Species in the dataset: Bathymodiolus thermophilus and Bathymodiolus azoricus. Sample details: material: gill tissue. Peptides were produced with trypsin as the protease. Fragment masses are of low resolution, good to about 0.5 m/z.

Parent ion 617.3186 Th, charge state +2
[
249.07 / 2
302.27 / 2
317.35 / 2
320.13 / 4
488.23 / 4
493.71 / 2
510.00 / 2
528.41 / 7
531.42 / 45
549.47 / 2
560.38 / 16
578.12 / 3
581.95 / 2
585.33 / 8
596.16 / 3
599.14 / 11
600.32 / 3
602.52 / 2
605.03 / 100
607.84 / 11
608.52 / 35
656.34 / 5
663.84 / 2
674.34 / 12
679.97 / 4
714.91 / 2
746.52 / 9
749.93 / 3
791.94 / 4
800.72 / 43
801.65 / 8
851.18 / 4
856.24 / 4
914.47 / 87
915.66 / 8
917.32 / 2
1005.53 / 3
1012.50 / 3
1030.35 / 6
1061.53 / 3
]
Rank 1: ATM(+15.99)PAWGSVLGK
Probability correct: 0.99
Share of listed intensity explained: 50%
Cleavages seen: 5 of 11
Stretches of unproven order: A1-T2, P4-A5, G7-V9, L10-K12
Annotated peaks: 914.47 -> y_9; 531.42 -> y_10^2; 608.52 -> precursor-H2O^2; 560.38 -> y_6; 674.34 -> b_6; 746.52 -> y_7; 915.66 -> y_9 13C; 656.34 -> b_6-H2O; 320.13 -> b_3; 488.23 -> b_5; 1012.50 -> b_10-H2O; 1061.53 -> y_10; 302.27 -> b_3-H2O; 917.32 -> b_9; 317.35 -> y_3